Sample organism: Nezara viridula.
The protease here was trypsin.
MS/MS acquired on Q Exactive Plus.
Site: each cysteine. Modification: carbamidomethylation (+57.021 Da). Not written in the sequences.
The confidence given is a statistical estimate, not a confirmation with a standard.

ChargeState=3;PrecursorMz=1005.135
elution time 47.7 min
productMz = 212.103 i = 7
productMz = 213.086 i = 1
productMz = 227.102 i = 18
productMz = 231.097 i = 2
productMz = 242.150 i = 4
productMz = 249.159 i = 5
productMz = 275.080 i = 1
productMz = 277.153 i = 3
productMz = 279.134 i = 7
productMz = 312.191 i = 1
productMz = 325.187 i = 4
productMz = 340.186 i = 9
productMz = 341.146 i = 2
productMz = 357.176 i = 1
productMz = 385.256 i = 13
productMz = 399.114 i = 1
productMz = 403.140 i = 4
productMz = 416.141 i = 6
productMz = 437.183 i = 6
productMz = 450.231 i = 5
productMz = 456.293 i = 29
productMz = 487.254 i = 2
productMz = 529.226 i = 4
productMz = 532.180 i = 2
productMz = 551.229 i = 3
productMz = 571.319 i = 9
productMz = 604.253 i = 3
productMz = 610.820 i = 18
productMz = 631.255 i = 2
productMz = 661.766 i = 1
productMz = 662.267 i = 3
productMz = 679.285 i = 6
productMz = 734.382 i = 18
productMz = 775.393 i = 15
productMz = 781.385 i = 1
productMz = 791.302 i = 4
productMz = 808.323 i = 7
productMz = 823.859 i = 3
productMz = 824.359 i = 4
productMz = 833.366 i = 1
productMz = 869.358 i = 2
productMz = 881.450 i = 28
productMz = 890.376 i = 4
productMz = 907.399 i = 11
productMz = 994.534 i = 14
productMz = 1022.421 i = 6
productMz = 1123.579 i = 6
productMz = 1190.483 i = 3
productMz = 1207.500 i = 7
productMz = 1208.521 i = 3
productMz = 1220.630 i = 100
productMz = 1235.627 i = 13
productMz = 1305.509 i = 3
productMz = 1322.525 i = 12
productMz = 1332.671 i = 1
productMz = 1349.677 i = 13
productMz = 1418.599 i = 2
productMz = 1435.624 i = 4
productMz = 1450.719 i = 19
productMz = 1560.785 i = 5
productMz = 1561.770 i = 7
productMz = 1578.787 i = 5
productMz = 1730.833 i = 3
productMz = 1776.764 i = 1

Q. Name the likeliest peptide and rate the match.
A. YLCNQEVDNADLQTEPEIFYDAPLR (prob. 99%)

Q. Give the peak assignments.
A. internal TE-18 (213.086) | internal EP (227.102) | internal TE (231.097) | internal LQ (242.150) | a2 (249.159) | internal CN (275.080) | b2 (277.153) | internal PEI (340.186) | internal QEV (357.176) | y3 (385.256) | internal CNQ (403.140) | internal DNAD (416.141) | b3 (437.183) | y4 (456.293) | internal PEIF (487.254) | internal CNQE (532.180) | b4 (551.229) | y5 (571.319) | y10^2 (610.820) | b5-17 (662.267) | b5 (679.285) | y6 (734.382) | y13-17^2 (781.385) | b6-17 (791.302) | b6 (808.323) | y7 (881.450) | b7-17 (890.376) | b7 (907.399) | y8 (994.534) | b8 (1022.421) | y9 (1123.579) | b10-17 (1190.483) | b10 (1207.500) | y10 (1220.630) | b11-17 (1305.509) | b11 (1322.525) | y11 (1349.677) | b12-17 (1418.599) | b12 (1435.624) | y12 (1450.719) | y13-18 (1560.785) | y13-17 (1561.770) | y13 (1578.787)

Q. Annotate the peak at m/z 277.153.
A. The ion b2 accounts for m/z 277.153: the first 2 residues (YL), charge 1+.

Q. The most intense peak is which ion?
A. The annotation at m/z 1220.630 is y10, which stands for the last 10 residues (PEIFYDAPLR), charge 1+.

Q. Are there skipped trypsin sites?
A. No site was missed.